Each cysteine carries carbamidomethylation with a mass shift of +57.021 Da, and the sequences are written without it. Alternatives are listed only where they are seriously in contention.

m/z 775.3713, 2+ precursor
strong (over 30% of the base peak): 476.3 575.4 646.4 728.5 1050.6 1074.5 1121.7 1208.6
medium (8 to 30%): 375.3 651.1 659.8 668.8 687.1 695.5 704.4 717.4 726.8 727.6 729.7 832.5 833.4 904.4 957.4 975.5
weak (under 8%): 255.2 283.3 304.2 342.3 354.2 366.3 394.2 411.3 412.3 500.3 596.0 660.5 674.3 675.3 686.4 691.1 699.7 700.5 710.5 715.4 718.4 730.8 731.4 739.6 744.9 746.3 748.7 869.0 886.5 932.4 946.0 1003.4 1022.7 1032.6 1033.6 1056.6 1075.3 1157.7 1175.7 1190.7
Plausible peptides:
* AAAQSAW[Dioxidation]DAAVTAER | 90%
Theoretical neutral mass: 1548.7168 Da; Mass error: +7.2 ppm; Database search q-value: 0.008; Source protein: Lipoprotein (MXAN_1689, Q1DBN2); Order not shown by the fragments: E14-R15
Interpreted peaks: y2 at 304.2; b4 at 342.3; y3 at 375.3; b5-18 at 411.3; y4 at 476.3; b6 at 500.3; y5 at 575.4; y6 at 646.4; y12-18^2 at 659.8; y12^2 at 668.8; y13-18^2 at 695.5; y13^2 at 704.4; y7 at 717.4; b7 at 718.4; y8 at 832.5; b8 at 833.4; b9-18 at 886.5; b9 at 904.4; b10-18 at 957.4; b10 at 975.5; y9-18 at 1032.6; y9 at 1050.6; b11-18 at 1056.6; b11 at 1074.5; y10 at 1121.7; b12-18 at 1157.7; b12 at 1175.7; y11 at 1208.6

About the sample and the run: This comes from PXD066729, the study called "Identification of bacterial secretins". Sample details: organism: Microcoleus autumnalis (Phormidium autumnale); material: cell envelope. Protease used: trypsin. Recorded with CID fragmentation (instrument: LTQ Orbitrap Elite). The fragment scans are low resolution (about ±0.5 m/z).